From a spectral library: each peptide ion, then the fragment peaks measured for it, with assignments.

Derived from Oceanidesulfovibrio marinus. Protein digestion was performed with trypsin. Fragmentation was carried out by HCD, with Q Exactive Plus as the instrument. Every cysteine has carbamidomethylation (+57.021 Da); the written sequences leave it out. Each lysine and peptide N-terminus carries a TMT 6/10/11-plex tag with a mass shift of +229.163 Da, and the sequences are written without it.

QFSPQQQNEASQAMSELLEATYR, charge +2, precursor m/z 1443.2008
160.351	0.15
160.360	0.08
160.407	0.22
160.415	0.12
160.462	0.15
160.471	0.08
175.119	0.30 y1
230.170	0.38 whole tag
330.233	0.15 a1
338.182	0.14 y2
358.228	0.68 b1
360.787	0.04
360.912	0.06
361.037	0.04
439.229	0.19 y3
477.301	0.13 a2
505.297	0.57 b2
510.267	0.52 y4
564.334	0.15 a3
574.318	0.06 b3-H2O
592.329	1.00 b3
639.309	0.29 y5
752.393	0.19 y6
789.447	0.05 a5
817.440	0.20 b5
837.410	0.06
865.478	0.23 y7
945.498	0.20 b6
976.534	0.06
994.522	0.08 y8
1073.557	0.21 b7
1081.552	0.19 y9
1147.540	0.08 y20++
1187.602	0.12 b8
1212.590	0.16 y10
1283.630	0.17 y11
1301.701	0.04
1316.644	0.20 b9
1372.740	0.10
1387.682	0.15 b10
1411.690	0.09 y12
1421.182	0.05
1425.690	0.04
1428.193	0.05
1434.198	0.24 parent-H2O++
1434.692	0.89 parent-NH3++
1474.706	0.06 b11
1498.723	0.18 y13
1569.757	0.15 y14
1602.772	0.06 b12
1673.809	0.10 b13
1698.806	0.08 y15
1804.856	0.09 b14
1812.849	0.11 y16
1923.894	0.05
1940.896	0.08 y17
2020.934	0.05 b16
2068.953	0.05 y18
2134.020	0.05 b17
2294.068	0.25 y20
2376.129	0.05 b19
2381.112	0.09 y21
2528.174	0.06 y22
2728.291	0.06
Reliability: 0.99

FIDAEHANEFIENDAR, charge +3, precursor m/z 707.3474
102.055	0.04 immonium E
110.072	0.69 immonium H
120.081	0.03 immonium F
172.097	0.03
175.119	0.07 y1
185.165	0.03
200.091	0.13
209.103	0.03 internal HA
229.129	0.03 y2-NH3
230.113	0.02
230.170	0.06 whole tag
244.093	0.02 internal NE
246.156	0.55 y2
270.181	0.05
285.180	0.03
313.175	0.77
338.146	0.04 internal AEH
376.275	0.05
377.239	0.05 b1
402.162	0.03
412.243	0.22
437.744	0.03
457.751	0.07
462.743	0.03 b6-H2O++
469.265	0.28
471.747	0.40 b6++
472.325	0.02
473.328	1.00
475.225	0.05 y4
492.769	0.03
507.266	0.14 b7++
530.220	0.03
540.301	0.06
550.793	0.03
551.307	0.03
564.287	0.14 b8++
588.355	0.13
604.269	0.09 y5
605.349	0.19 b3
614.811	0.05
628.809	0.20 b9++
658.306	0.05 y11++
675.372	0.05
676.386	0.09 b4
679.837	0.03
688.345	0.04
701.673	0.07 parent-NH3+++
702.341	0.13 b10++
716.413	0.05
717.353	0.13 y6
773.435	0.18
777.434	0.05 a5
805.429	0.48 b5
864.420	0.14 y7
874.483	0.14
942.489	0.04 b6
945.521	0.04
984.541	0.03
993.463	0.07 y8
1002.542	0.24
1090.482	0.03 y9-NH3
1101.607	0.03
1107.506	0.18 y9
1178.543	0.12 y10
Reliability: 0.99

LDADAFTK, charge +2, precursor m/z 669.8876
110.072	0.07
120.081	0.07 immonium F
136.075	0.05
159.133	0.05
167.466	0.09
167.475	0.07
167.592	0.05
167.601	0.04
173.150	0.05
175.119	0.08
176.159	0.07
230.170	1.00 whole tag
248.180	0.32
301.662	0.04
315.259	0.19 a1
343.254	0.39 b1
357.067	0.04
359.028	0.10
361.025	0.14
376.275	0.45 y1
423.234	0.08
457.277	0.05
458.281	0.74 b2
477.323	0.23 y2
489.359	0.07
526.307	0.24
526.640	0.21
526.974	0.04
529.319	0.10 b3
571.990	0.11
572.324	0.14
572.661	0.05
576.391	0.07
586.339	0.04
586.674	0.05
595.671	0.19
596.006	0.16
596.342	0.04
624.393	0.19 y3
633.366	0.07
633.702	0.06
634.038	0.06
643.345	0.04
644.345	0.80 b4
647.875	0.11
660.882	0.22 parent-H2O++
677.437	0.16
695.429	0.67 y4
715.381	0.18 b5
776.503	0.05
789.452	0.04
810.456	0.14 y5
862.448	0.16 b6
881.494	0.32 y6
963.497	0.06 b7
981.514	0.06
996.519	0.30 y7
1109.606	0.13
1163.617	0.04
1164.621	0.05
1166.630	0.04
1180.641	0.36
1181.642	0.58
1184.649	0.30
Reliability: 0.99

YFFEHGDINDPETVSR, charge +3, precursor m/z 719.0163
102.055	0.03 immonium E
110.071	0.68 immonium H
120.081	0.07 immonium F
136.075	0.03 immonium Y
175.119	0.13 y1
195.087	0.04 internal HG
220.326	0.04
220.339	0.03
226.118	0.05
230.170	0.16 whole tag
245.124	0.03 y2-NH3
248.180	0.04
262.150	0.06 y2
301.206	0.05
310.113	0.08 internal HGD
344.684	0.03 y6++
373.171	0.08
376.275	0.10
393.232	0.05 b1
462.265	0.12 y4
463.238	0.03
477.238	0.34 b5++
505.749	0.15 b6++
515.302	0.05
527.271	0.03
540.301	0.10 b2
554.258	0.05 b7-H2O++
562.761	0.04
563.263	0.92 b7++
577.317	0.11
591.307	0.04 y5
605.807	0.13
619.806	0.10 b8++
620.359	0.03
648.354	0.58
652.270	0.03
670.307	0.07 y12++
671.331	0.03 y6-NH3
676.826	0.10 b9++
678.359	0.04
686.417	0.06
686.837	0.12
686.916	0.81
687.357	0.08
687.851	0.03
688.361	1.00 y6
691.397	0.15
709.911	0.03
713.011	0.06 parent-H2O+++
713.341	0.11 parent-NH3+++
725.333	0.04 b10-H2O++
725.828	0.07 b10-NH3++
734.339	0.33 b10++
788.419	0.06 a4
803.387	0.09 y7
816.412	0.49 b4
917.430	0.17 y8
928.404	0.03
952.432	0.03
953.468	0.05 b5
1030.514	0.09 y9
1125.520	0.03 b7
1145.540	0.06 y10
1202.563	0.16 y11
Reliability: 0.99

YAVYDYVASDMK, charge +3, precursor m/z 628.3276
101.071	0.02
102.055	0.02
104.053	0.03 immonium M
110.071	0.02
119.049	0.03
120.081	0.17
133.043	0.01
136.076	1.00 immonium Y
143.118	0.02 internal AV-CO
159.076	0.03 internal AS
171.113	0.03 internal AV
175.119	0.03
203.066	0.02 internal SD
230.170	0.13 whole tag
235.144	0.02 internal VY-CO
248.181	0.02
251.102	0.03 internal YD-CO
256.092	0.02 internal ASD-H2O
263.138	0.02 internal VY
274.103	0.02 internal ASD
276.134	0.04
279.097	0.12 internal YD
295.662	0.01
371.244	0.02
376.275	0.41 y1
381.704	0.01 y5-H2O++
386.180	0.04
393.233	0.03 b1
421.218	0.02
431.685	0.04
459.313	0.02
464.270	0.07 b2
467.203	0.04
473.328	0.03
476.237	0.04
489.359	0.09
502.749	0.02
507.315	0.35 y2
509.315	0.02
530.277	0.01
535.343	0.02 a3
560.396	0.09
563.338	0.22 b3
596.382	0.04
620.323	0.01
622.342	0.16 y3
631.433	0.08
640.286	0.02
691.364	0.02 y4-H2O
709.374	0.26 y4
726.403	0.05 b4
733.319	0.02
759.491	0.02
762.402	0.05 y5-H2O
780.411	0.26 y5
840.426	0.02
841.428	0.63 b5
862.364	0.04
879.480	0.02 y6
933.400	0.08
976.496	0.03 a6
1004.491	0.31 b6
1080.466	0.02
1103.560	0.03 b7
Reliability: 0.99